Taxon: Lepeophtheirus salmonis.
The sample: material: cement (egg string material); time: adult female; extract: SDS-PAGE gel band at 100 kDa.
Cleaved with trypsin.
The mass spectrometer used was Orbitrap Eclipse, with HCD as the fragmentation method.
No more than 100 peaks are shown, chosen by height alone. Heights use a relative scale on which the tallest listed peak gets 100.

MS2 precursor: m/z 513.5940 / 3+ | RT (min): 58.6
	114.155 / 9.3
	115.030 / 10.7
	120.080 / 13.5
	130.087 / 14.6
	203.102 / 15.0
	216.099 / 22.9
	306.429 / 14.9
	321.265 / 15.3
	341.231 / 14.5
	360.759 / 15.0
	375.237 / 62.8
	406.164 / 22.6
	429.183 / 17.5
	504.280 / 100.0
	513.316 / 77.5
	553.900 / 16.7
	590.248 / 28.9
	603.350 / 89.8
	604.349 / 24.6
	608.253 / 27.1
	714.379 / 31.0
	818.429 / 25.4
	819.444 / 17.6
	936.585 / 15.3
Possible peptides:
1. TTFEEISQVEISR (almost certain)
Modifications: none
Theoretical neutral mass: 1537.7624 Da
Explained intensity: 66%
Assignments:
375.237  y3
504.280  y4
603.350  y5
818.429  y7
203.102  b2
608.253  b5
714.379  y6-NH3
590.248  b5-H2O
216.099  int. SQ
406.164  int. FEE
120.080  imm. F
604.349  y5 iso1